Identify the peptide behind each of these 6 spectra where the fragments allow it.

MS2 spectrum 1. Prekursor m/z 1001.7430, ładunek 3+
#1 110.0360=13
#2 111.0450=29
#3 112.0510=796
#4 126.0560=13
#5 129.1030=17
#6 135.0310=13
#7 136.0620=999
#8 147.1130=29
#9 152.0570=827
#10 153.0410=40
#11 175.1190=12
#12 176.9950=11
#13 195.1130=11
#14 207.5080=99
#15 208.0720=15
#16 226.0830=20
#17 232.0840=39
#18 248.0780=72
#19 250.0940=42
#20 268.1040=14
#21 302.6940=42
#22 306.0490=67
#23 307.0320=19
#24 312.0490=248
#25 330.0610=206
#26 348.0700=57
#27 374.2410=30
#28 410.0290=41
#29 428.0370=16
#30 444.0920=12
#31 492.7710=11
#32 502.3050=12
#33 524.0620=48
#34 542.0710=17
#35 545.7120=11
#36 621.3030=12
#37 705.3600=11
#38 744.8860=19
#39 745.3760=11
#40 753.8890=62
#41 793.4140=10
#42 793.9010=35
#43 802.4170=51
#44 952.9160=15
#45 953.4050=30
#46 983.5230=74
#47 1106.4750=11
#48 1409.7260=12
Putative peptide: T(ph)MTHTATS(ph)NT(ph)NPPPSNQPQQQQGGIK
Match confidence: 10%
Other candidates: T(ph)MTHT(ph)ATSNT(ph)NPPPSNQPQQQQGGIK 5%; TMTHT(ph)ATS(ph)NT(ph)NPPPSNQPQQQQGGIK 5%; T(ph)MT(ph)HTATSNT(ph)NPPPSNQPQQQQGGIK 5%
Positional isomers that this scan does not fully resolve.
Peak assignments, taking the likeliest candidate: 129.10 = y1-H2O, 147.11 = y1, 374.24 = y4, 502.31 = y5, 705.36 = y13^2, 744.89 = y14-H2O^2, 745.38 = y14-NH3^2, 753.89 = y14^2, 793.41 = y15-H2O^2, 793.90 = y15-NH3^2, 802.42 = y15^2, 983.52 = y9, 1409.73 = y13

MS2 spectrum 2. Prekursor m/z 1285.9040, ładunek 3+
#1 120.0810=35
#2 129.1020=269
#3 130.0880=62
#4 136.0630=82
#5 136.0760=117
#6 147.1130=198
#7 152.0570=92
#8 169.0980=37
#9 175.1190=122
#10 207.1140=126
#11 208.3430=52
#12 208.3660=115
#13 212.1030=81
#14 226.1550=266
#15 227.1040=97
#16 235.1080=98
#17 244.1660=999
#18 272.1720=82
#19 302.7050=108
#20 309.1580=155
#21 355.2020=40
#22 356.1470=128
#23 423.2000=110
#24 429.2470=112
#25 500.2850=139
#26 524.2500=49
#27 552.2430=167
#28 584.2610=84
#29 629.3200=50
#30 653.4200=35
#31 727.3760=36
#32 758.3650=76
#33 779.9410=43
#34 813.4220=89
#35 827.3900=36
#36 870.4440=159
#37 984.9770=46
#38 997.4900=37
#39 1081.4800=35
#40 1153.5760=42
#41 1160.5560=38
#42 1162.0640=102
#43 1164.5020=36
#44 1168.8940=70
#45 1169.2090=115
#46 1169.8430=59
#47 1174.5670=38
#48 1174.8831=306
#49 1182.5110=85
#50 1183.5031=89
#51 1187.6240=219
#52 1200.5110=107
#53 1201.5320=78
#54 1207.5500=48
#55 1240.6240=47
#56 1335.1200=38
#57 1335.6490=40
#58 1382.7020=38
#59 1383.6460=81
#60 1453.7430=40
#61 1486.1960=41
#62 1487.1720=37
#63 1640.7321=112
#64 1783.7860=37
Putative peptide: YAPPNNEGGSTGSTTPEELDNTAAAASGRLS(ph)EEAGQPK with an M+1 precursor
Match confidence: 60%
Other candidates: YAPPNNEGGSTGSTTPEELDNTAAAAS(ph)GRLSEEAGQPK with an M+1 precursor 25%
Positional isomers that this scan does not fully resolve.
Peak assignments, taking the likeliest candidate: 129.10 = y1-H2O, 130.09 = y1-NH3, 136.08 = imm. Y, 147.11 = y1, 169.10 = AP internal, 207.11 = a2, 212.10 = PN internal, 226.16 = y2-H2O, 227.10 = PE internal, 235.11 = b2, 244.17 = y2, 309.16 = PPN internal, 355.20 = y3-NH3, 356.15 = PEE internal, 423.20 = PPNN internal, 429.25 = y4, 500.29 = y5, 552.24 = PPNNE internal, 584.26 = PEELD internal, 629.32 = y6, 727.38 = y15-H3PO4^2, 758.37 = y7, 813.42 = y17-H3PO4^2, 827.39 = y8-H3PO4, 870.44 = y18-H3PO4^2, 1162.06 = y23-H3PO4^2, 1240.62 = y12-H3PO4, 1382.70 = y14-H3PO4, 1453.74 = y15-H3PO4, 1486.20 = y31-H3PO4^2

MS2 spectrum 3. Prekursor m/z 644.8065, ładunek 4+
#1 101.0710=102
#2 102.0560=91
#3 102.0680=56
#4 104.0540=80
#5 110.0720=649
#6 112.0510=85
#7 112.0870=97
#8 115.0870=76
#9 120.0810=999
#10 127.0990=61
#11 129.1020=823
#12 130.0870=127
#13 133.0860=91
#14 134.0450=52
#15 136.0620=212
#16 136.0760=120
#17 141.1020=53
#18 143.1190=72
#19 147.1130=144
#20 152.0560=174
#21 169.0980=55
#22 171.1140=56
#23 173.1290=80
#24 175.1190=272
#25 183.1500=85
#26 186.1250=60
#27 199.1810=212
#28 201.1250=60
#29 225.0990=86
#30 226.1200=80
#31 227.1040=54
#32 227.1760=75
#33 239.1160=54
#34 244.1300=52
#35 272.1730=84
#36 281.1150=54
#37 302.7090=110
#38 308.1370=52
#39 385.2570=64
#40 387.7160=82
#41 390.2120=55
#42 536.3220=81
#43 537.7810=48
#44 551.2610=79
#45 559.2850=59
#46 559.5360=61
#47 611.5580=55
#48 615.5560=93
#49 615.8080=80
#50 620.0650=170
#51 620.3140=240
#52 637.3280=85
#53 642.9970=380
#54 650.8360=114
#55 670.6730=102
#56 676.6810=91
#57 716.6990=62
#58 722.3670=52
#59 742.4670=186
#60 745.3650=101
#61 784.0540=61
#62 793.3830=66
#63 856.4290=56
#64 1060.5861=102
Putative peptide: KDSHT(ph)PTSANRPGLGSDRVEQSR with an M+1 precursor
Match confidence: 40%
Other candidates: KDS(ph)HTPTSANRPGLGSDRVEQSR with an M+1 precursor 35%; KDSHTPTS(ph)ANRPGLGSDRVEQSR with an M+1 precursor 5%
Positional isomers that this scan does not fully resolve.
Peak assignments, taking the likeliest candidate: 101.07 = imm. Q, 102.06 = imm. E, 110.07 = imm. H, 112.09 = imm. R-NH3, 175.12 = y1, 226.12 = b2-H2O, 227.10 = b2-NH3, 244.13 = b2, 387.72 = y6^2, 390.21 = y3, 551.26 = b5-H3PO4, 620.07 = prec-H3PO4^4, 620.31 = prec-H3PO4^4+i, 643.00 = y18^3, 650.84 = y12^2, 856.43 = y16-NH3^2

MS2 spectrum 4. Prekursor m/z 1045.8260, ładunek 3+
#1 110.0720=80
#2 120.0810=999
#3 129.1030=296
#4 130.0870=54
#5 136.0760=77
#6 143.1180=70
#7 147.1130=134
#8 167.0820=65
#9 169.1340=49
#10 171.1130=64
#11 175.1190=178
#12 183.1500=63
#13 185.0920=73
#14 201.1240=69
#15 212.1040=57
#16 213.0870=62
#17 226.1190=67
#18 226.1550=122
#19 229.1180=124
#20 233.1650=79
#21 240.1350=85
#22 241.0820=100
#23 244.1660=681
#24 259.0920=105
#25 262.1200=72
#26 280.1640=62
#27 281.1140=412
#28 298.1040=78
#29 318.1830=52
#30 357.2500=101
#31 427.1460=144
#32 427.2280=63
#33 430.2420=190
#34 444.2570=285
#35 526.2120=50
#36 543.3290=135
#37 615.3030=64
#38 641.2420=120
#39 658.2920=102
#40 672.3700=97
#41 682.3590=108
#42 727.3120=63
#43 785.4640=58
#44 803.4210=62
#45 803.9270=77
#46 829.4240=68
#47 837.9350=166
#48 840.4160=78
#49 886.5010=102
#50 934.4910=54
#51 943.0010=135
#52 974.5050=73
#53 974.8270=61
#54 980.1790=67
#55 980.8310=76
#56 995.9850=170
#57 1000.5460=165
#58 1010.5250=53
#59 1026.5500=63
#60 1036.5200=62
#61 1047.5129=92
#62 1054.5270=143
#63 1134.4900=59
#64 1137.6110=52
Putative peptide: GNSRQDS(ph)LTIPLS(ph)PSVANHNTIEVPATR with an M+1 precursor
Match confidence: 70%
Other candidates: GNSRQDSLT(ph)IPLS(ph)PSVANHNTIEVPATR with an M+1 precursor 15%
Positional isomers that this scan does not fully resolve.
Peak assignments, taking the likeliest candidate: 110.07 = imm. H, 175.12 = y1, 427.23 = y4-NH3, 444.26 = y4, 543.33 = y5, 658.29 = b6, 672.37 = y6, 727.31 = b7-H3PO4, 785.46 = y7, 803.42 = y15^2, 803.93 = y15^2+i, 837.94 = y16-H3PO4^2, 886.50 = y8, 943.00 = y18-H3PO4^2, 1000.55 = y9, 1054.53 = b10-H3PO4, 1134.49 = b10-H2O, 1137.61 = y10

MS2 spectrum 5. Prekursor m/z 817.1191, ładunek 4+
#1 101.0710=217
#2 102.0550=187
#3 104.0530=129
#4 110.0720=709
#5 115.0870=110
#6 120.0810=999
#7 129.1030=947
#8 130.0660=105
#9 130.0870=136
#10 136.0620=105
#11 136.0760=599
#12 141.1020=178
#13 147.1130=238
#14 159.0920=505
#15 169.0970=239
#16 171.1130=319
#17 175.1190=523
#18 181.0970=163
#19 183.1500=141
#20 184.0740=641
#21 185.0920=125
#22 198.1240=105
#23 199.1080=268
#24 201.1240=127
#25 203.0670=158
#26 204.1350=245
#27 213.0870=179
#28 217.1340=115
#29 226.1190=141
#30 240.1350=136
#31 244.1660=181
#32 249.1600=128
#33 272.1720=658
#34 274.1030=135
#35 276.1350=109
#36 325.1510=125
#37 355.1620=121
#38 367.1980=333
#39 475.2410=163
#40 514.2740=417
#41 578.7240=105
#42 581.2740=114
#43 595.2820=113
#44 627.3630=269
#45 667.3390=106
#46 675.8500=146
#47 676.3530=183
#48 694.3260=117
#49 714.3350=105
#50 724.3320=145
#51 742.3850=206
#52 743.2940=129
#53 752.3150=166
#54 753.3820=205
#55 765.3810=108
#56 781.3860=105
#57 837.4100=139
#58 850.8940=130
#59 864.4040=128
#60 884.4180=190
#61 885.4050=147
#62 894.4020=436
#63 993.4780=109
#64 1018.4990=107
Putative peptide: RPPDEELS(ph)ATNSVSGSEWSEIGEHERER with an M+2 precursor
Match confidence: 60%
Other candidates: RPPDEELSAT(ph)NSVSGSEWSEIGEHERER with an M+2 precursor 15%; RPPDEELSATNS(ph)VSGSEWSEIGEHERER with an M+2 precursor 10%; ETDHGRVS(ph)PDLFSFPTGSQGWMSDAIYGK 5%
Peak assignments, taking the likeliest candidate: 102.06 = imm. E, 110.07 = imm. H, 159.09 = imm. W, 175.12 = y1, 595.28 = b5, 714.34 = y11^2, 724.33 = b6, 837.41 = b7, 850.89 = y14^2, 885.41 = y15-H2O^2, 894.40 = y15^2

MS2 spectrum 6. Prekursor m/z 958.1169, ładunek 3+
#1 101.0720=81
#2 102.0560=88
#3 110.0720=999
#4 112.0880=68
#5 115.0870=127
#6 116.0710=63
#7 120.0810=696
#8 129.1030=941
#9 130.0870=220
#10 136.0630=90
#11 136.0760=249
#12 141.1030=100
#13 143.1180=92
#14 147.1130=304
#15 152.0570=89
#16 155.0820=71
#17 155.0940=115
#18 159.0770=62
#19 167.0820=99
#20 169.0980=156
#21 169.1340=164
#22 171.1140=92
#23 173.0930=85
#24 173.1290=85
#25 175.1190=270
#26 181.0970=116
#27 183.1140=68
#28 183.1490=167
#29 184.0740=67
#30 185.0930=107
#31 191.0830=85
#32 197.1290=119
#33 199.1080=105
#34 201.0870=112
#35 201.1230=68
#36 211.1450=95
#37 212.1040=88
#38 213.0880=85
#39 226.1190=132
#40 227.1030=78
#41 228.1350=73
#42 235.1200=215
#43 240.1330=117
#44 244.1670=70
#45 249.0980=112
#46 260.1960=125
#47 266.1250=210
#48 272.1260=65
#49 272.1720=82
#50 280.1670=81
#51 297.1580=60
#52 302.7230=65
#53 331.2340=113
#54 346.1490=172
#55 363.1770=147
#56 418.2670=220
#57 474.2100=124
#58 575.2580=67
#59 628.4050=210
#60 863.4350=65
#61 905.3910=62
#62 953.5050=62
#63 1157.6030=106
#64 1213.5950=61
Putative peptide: EPHQTYGSLSTFHGTGAFGTS(ph)PISALK with an M+1 precursor
Match confidence: 35%
Other candidates: EPHQTYGSLSTFHGTGAFGT(ph)SPISALK with an M+1 precursor 10%
Positional isomers that this scan does not fully resolve.
Peak assignments, taking the likeliest candidate: 101.07 = imm. Q, 102.06 = a1, 110.07 = imm. H, 120.08 = imm. F, 129.10 = y1-H2O, 130.09 = y1-NH3, 136.08 = imm. Y, 147.11 = y1, 159.08 = GT internal, 183.15 = PI-CO internal, 199.11 = a2, 201.12 = y4-NH3^2, 211.15 = PI internal, 227.10 = b2, 235.12 = PH internal, 260.20 = y2, 266.13 = HQ internal, 331.23 = y3, 346.15 = b3-H2O, 363.18 = PHQ internal, 418.27 = y4, 474.21 = b4-H2O, 575.26 = b5-H2O, 628.41 = y6

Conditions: Sample species: Neurospora crassa. The peptides come from proteins digested with trypsin. Spectra from Q Exactive.